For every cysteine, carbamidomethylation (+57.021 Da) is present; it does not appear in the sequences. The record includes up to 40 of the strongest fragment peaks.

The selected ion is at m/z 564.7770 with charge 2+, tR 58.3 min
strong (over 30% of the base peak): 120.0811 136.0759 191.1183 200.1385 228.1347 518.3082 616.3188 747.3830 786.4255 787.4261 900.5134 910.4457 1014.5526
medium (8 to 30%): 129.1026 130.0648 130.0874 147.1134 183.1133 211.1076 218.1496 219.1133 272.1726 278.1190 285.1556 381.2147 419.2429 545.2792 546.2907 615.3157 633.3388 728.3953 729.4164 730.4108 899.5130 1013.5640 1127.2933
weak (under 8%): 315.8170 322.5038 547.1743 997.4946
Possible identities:
- AFYNDVFPR [99%]
Theoretical neutral mass: 1127.5400 Da | Explained intensity: 46% | Cleavages seen: 6 of 8 | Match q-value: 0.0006 | Protein's organism: Aspergillus oryzae | Neutral mass: 1127.539 Da
Peak labels:
272.1726,y2
419.2429,y3
518.3082,y4
633.3388,y5
747.3830,y6
910.4457,y7
219.1133,b2
616.3188,y5-NH3
191.1183,a2
120.0811,immonium F
136.0759,immonium Y

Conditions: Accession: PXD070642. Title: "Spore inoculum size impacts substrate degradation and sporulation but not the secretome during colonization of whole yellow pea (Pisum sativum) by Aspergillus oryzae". Species listed for the study: Lathyrus oleraceus and Aspergillus oryzae RIB40. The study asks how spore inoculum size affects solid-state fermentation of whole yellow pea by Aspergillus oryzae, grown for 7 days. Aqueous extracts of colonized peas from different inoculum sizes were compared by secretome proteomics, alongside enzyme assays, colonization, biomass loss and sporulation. The enzyme used for digestion was trypsin. Acquisition was done on Orbitrap Exploris 480.